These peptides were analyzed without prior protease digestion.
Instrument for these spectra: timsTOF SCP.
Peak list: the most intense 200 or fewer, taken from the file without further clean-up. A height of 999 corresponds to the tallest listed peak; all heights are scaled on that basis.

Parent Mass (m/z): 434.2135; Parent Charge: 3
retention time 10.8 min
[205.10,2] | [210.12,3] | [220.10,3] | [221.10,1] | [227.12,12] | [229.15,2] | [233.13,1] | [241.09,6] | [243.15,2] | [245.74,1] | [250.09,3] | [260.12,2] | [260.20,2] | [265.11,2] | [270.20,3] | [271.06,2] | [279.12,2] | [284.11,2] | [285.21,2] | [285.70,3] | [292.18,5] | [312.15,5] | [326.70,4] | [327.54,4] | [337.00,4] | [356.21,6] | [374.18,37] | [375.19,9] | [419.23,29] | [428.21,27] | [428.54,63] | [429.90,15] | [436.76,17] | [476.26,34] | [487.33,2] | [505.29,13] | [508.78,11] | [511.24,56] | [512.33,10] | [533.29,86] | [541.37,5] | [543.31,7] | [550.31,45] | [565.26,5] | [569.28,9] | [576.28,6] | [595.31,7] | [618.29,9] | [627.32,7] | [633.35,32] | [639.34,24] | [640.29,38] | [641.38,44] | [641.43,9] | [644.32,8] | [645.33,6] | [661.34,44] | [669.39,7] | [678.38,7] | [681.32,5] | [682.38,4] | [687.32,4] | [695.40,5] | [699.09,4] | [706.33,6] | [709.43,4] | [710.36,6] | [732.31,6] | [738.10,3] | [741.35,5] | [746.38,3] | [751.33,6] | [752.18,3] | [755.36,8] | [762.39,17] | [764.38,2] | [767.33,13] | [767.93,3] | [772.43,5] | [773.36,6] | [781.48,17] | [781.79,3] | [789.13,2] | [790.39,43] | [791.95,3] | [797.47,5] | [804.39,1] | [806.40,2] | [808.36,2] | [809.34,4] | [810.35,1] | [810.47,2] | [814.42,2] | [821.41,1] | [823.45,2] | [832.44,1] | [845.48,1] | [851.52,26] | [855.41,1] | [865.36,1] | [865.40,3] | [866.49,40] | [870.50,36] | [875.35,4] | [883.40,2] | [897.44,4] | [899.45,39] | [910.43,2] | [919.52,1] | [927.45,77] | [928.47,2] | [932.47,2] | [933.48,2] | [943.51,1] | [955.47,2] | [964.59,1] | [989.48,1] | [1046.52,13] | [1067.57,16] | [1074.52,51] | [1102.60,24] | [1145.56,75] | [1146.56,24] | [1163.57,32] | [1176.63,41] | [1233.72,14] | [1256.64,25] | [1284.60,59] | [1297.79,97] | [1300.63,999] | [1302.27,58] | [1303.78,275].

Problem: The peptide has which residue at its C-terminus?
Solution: Histidine (H).

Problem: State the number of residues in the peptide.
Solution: The peptide is 11 residues long.

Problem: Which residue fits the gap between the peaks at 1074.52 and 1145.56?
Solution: Gap: 71.04 | Match: alanine (A) | Residue mass: 71.04

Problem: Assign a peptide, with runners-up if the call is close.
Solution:
1) RYVGGQEHFAH, firm, 99%

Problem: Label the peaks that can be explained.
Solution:
227.12  y2
374.18  y3
511.24  y4
640.29  y5
210.12  b3²⁺
476.26  b4
533.29  b5
661.34  b6
790.39  b7
927.45  b8
1074.52  b9
1145.56  b10
865.36  y8-NH3
644.32  b6-NH3
773.36  b7-NH3
292.18  a2
505.29  a5
633.35  a6
762.39  a7
899.45  a8
1046.52  a9
428.21  parent-H2O³⁺
428.54  parent-NH3³⁺
1300.63  parent
375.19  y3+i
645.33  b6-NH3+i
1146.56  b10+i

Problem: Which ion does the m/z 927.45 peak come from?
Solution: The peak at m/z 927.45 is the ion b8, which here means the first 8 residues (RYVGGQEH), charge 1+.

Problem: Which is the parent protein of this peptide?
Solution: Alpha-1-acid glycoprotein 1 (ORM1, P02763), residues 108 to 118.